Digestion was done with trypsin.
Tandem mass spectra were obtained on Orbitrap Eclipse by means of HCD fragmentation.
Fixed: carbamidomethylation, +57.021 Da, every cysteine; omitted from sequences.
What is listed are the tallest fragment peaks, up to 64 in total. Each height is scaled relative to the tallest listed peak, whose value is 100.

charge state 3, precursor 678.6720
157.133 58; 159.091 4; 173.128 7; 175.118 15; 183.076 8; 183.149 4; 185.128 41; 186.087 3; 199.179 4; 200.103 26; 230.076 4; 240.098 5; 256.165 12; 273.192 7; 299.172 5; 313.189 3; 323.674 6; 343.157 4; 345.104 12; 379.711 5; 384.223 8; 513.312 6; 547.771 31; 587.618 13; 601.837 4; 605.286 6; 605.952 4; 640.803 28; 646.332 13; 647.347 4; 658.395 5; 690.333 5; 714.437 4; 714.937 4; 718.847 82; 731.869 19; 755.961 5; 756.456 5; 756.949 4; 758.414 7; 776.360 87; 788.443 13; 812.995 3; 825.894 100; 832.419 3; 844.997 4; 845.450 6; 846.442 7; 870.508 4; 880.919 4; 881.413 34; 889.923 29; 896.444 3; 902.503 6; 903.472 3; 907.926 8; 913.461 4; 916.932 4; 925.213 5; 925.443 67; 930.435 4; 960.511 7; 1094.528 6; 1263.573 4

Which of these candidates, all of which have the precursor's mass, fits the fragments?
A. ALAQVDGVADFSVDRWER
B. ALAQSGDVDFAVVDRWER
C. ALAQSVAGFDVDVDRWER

Best fit: A
b and y ions that find a matching peak: 15 for A, 10 for B and 11 for C.

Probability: 0.99
Matched peaks: 175.118 y1; 323.674 y4²⁺; 1094.528 y8; 547.771 y8²⁺; 605.286 y9²⁺; 640.803 y10²⁺; 690.333 y11²⁺; 718.847 y12²⁺; 776.360 y13²⁺; 825.894 y14²⁺; 889.923 y15²⁺; 925.443 y16²⁺; 185.128 b2; 256.165 b3; 384.223 b4; 1263.573 y10-NH3; 880.919 y15-H2O²⁺; 881.413 y15-NH3²⁺; 916.932 y16-NH3²⁺; 157.133 a2; 200.103 internal AQ; 299.172 internal AQV; 313.189 internal LAQ; 159.091 imm W